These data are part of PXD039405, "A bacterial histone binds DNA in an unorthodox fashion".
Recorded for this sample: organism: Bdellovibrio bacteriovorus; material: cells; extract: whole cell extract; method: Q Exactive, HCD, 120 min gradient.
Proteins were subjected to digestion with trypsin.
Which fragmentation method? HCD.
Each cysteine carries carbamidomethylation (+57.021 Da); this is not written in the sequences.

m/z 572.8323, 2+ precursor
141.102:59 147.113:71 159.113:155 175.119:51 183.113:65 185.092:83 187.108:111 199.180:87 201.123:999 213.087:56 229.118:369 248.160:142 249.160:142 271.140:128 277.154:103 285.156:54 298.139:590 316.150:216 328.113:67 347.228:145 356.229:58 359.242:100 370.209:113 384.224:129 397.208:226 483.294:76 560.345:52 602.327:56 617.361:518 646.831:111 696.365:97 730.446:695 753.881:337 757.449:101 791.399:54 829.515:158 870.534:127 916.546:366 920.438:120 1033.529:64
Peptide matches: {"DLSVIGNVVTK": "high"}
Precursor error: +0.1 ppm | Bond coverage: 8 of 10 | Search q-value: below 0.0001 | Neutral mass: 1143.650 Da
Annotation:
* 201.12 = a2
* 730.45 = y7
* 298.14 = b3-H2O
* 617.36 = y6
* 229.12 = b2
* 916.55 = y9
* 397.21 = b4-H2O
* 316.15 = b3
* 829.52 = y8
* 159.11 = SV-CO internal
* 347.23 = y3
* 248.16 = y2
* 384.22 = VIGN internal
* 271.14 = GNV internal
* 370.21 = GNVV internal
* 187.11 = SV internal
* 147.11 = y1
* 285.16 = IGN internal
* 560.35 = y5